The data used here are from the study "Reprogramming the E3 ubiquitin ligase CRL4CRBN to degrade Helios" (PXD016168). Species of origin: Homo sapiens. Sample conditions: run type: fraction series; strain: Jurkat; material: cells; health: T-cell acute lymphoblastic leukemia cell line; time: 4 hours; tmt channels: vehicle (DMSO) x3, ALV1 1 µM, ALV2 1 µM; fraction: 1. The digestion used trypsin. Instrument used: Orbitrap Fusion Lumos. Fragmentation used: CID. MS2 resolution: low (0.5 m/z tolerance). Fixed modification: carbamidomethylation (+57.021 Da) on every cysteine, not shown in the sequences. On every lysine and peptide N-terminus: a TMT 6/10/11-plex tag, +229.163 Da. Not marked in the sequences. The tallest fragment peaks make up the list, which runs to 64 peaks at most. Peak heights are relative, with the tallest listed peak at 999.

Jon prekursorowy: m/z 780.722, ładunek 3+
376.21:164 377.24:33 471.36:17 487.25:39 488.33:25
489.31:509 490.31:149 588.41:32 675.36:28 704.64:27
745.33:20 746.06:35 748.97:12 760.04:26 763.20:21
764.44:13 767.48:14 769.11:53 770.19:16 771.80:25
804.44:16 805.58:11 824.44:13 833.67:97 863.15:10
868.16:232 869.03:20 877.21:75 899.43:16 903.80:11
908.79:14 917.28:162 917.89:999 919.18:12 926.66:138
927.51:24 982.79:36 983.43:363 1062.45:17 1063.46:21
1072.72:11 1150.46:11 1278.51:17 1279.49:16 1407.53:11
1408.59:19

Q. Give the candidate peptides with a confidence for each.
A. EQPGEEYSEEEESVLK [confident]

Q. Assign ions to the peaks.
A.
376.21: y1
377.24: y1 isotope
487.25: b2
489.31: y2
490.31: y2 isotope
588.41: y3
675.36: y4
769.11: b11 2+
833.67: b12 2+
868.16: b13-H2O 2+
899.43: b6
917.89: b14-H2O 2+
926.66: b14 2+
983.43: b15 2+
1407.53: b10

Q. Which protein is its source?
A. Serine/threonine-protein kinase Nek1 (NEK1, Q96PY6), residues 1119 to 1134.

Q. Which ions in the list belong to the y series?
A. y1, y2, y3 and y4.

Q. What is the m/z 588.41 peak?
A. m/z 588.41: y3, the last 3 residues (VLK), charge 1+.